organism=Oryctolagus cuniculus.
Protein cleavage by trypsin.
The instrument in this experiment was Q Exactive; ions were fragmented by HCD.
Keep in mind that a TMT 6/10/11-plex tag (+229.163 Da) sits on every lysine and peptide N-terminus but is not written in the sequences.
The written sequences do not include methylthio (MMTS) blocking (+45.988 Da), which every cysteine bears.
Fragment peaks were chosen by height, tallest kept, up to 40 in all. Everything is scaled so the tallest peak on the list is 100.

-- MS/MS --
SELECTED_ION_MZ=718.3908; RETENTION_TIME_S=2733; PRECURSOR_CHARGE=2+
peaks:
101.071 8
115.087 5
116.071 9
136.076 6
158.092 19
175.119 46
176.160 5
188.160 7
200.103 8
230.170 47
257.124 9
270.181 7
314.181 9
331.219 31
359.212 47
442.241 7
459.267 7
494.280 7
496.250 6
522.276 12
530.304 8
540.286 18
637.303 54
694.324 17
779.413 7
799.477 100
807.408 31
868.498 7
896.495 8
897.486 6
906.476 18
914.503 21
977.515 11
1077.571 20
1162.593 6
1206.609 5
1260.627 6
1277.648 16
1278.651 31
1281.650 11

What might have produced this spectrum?
EYN(deam)GLVAQGVR
Estimated confidence: confident

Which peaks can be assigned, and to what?
y1 at 175.119, y4 at 459.267, y5 at 530.304, y8 at 799.477, y9 at 914.503, y10 at 1077.571, b1 at 359.212, b2 at 522.276, b3 at 637.303, b4 at 694.324, b5 at 807.408, b6 at 906.476, b7 at 977.515, b9 at 1162.593, y1-NH3 at 158.092, y3-NH3 at 314.181, y4-NH3 at 442.241, y9-NH3 at 897.486, a1 at 331.219, a2 at 494.280, a5 at 779.413, internal AQ at 200.103, internal AQG at 257.124, internal GLV at 270.181, Imm-Q at 101.071, Imm-Y at 136.076, cleaved tag at 230.170

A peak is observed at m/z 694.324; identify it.
At m/z 694.324: b4, corresponding to the first 4 residues (EYNG), charge 1+.

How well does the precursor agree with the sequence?
The mass error is 0.0 ppm, as the calculated m/z is 718.3908.

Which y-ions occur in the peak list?
y1, y4, y5, y8, y9 and y10.

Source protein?
Mth938 domain-containing protein (AAMDC, G1TXK3), residues 108 to 118.